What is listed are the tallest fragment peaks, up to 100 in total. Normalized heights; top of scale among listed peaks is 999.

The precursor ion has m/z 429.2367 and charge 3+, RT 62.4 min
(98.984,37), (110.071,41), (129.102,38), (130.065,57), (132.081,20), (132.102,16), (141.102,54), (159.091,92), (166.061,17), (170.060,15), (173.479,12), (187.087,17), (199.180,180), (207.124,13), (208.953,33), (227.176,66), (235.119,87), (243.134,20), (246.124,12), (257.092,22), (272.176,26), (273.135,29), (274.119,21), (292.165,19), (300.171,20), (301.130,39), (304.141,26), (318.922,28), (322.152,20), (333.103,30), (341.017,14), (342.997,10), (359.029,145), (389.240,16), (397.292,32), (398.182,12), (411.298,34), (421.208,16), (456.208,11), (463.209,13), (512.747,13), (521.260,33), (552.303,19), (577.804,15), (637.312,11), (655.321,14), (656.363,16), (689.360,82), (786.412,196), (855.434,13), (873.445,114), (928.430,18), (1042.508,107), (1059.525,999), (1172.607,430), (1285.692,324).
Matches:
* ILWSPHYKEL (0.99)
Calculated mass: 1284.6867 Da
Error: +1.3 ppm
Intensity explained: 82%
Cleavages seen: 8 of 9
Protein: Cell division cycle protein 20 homolog (CDC20, Q12834)
Location: 405-414
Neutral mass: 1284.688 Da
Matched peaks: 110.071 -> imm H, 132.102 -> y1, 159.091 -> imm W, 199.180 -> a2, 207.124 -> internal PH-CO, 227.176 -> b2, 235.119 -> internal PH, 243.134 -> y2-H2O, 246.124 -> internal WS-CO, 272.176 -> internal LW-CO, 273.135 -> internal HY-CO, 274.119 -> internal WS, 292.165 -> internal YK, 300.171 -> internal LW, 301.130 -> internal HY, 304.141 -> internal SPH-H2O, 322.152 -> internal SPH, 389.240 -> y3, 398.182 -> internal PHY, 421.208 -> internal YKE, 521.260 -> y8-H2O++, 552.303 -> y4, 577.804 -> b9++, 655.321 -> internal PHYKE, 689.360 -> y5, 786.412 -> y6, 855.434 -> y7-H2O, 873.445 -> y7, 1042.508 -> y8-NH3, 1059.525 -> y8, 1172.607 -> y9, 1285.692 -> precursor

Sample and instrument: Sample origin: Homo sapiens. The sample: run type: fraction series; strain: SK-N-MC expressing HLA-A*02:01; material: cells; health: Ewing sarcoma; treatment: untreated; extract: HLA class I peptides (bb7.2 immunoprecipitation); fraction: 5. Was there a digestion step? No, the peptides were measured without protease treatment. Instrument: Orbitrap Fusion.